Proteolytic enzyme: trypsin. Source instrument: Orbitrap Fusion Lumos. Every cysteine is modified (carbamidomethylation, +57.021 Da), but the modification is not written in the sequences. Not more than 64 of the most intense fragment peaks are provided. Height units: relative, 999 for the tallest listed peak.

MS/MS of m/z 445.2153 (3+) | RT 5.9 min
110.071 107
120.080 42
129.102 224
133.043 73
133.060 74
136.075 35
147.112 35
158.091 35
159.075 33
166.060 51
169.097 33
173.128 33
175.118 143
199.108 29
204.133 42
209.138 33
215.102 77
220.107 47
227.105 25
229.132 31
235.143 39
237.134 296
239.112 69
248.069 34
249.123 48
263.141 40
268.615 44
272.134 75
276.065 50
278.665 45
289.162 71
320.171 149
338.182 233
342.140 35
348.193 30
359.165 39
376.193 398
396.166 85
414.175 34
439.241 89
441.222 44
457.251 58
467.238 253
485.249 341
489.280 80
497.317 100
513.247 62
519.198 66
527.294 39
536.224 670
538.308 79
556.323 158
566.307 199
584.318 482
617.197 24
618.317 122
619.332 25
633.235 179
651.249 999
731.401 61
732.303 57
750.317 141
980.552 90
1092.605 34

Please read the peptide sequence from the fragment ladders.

Precursor (3+) at m/z 445.2153: neutral mass 1332.624 Da.

Start at 19.018 (water plus a proton) and follow the y series from the C-terminus:
y1 175.118: +156.100 = R
y2 289.162: +114.044 = N
y3 376.193: +87.031 = S
y4 536.224: +160.031 = C(+57.02)
y5 651.249: +115.025 = D
y6 750.317: +99.068 = V
The gap from the last y ion to the whole peptide (MH+) is 583.31, which corresponds to residues left unassigned

Reading from the N-terminal end, the b series starts at a proton (1.007):
b2 237.134: +236.127 = perhaps H + V (order unknown)
b3 338.182: +101.048 = T
b4 485.249: +147.067 = F
b5 584.318: +99.069 = V

Partial sequence: [236.127]TFVVDCSNR.

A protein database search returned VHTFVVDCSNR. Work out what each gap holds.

236.127 = VH (calculated 236.127)
The peptide's calculated mass is 1332.624 Da.

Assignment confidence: 99%
Fragment ions:
immonium H: 110.071
immonium F: 120.080
immonium C(cam): 133.043
y1-NH3: 158.091
y1: 175.118
a2: 209.138
VD internal: 215.102
b2: 237.134
HT internal: 239.112
CS internal: 248.069
TF internal: 249.123
y4++: 268.615
y2-NH3: 272.134
DC internal: 276.065
y2: 289.162
b3-H2O: 320.171
b3: 338.182
TFV internal: 348.193
y3-NH3: 359.165
y3: 376.193
a4: 457.251
b4-H2O: 467.238
b4: 485.249
y4-NH3: 519.198
y4: 536.224
a5: 556.323
b5-H2O: 566.307
b5: 584.318
y5-H2O: 633.235
y5: 651.249
y6-H2O: 732.303
y6: 750.317